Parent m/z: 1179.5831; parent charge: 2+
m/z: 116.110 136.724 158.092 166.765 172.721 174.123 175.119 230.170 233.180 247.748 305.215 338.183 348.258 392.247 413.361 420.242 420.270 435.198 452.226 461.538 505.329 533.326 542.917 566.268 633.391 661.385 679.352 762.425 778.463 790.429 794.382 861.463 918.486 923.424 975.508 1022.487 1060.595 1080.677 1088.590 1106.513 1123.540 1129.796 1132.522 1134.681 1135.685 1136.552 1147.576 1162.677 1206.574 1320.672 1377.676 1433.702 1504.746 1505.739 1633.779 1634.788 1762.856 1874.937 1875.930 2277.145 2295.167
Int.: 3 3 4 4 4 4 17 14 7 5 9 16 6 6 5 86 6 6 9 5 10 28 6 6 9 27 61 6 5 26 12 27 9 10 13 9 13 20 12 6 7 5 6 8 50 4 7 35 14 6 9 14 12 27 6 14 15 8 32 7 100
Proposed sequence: [TMTpro]-DIQEAGGIM[Oxidation]TVEDLNNYR (prob. 99%)
Formula: C93[13C]7H161N25[15N]2O36S
Error: +1.0 ppm
Matched intensity: 53%
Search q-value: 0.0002
From protein: Glutathione hydrolase 1 proenzyme (Ggt1, Q60928)
Protein positions: 239-256
Taxon: Mus musculus
Observed mass: 2357.152 Da
Residues the ladder does not order: none
Assignments:
158.092  y1-NH3
175.119  y1
305.215  intact tag
338.183  y2
392.247  a1
420.242  b1
435.198  y3-NH3
452.226  y3
505.329  a2
533.326  b2
566.268  y4
633.391  a3
661.385  b3
679.352  y5
790.429  b4
794.382  y6
861.463  b5
918.486  b6
923.424  y7
975.508  b7
1022.487  y8
1060.595  a8
1088.590  b8
1106.513  y9-NH3
1123.540  y9
1206.574  y10-CH4SO
1433.702  y13-CH4SO
1504.746  y14-CH4SO
1633.779  y15-CH4SO
1874.937  y17-CH4SO

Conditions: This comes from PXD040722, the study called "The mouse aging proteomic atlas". Sample source (organism): Mus musculus. Sample details: strain: C57BL/6J; genotype: wild type; mixed in run: ages 6, 15, 24 and 30 months. The enzyme used for digestion was trypsin. Run on Orbitrap Fusion Lumos.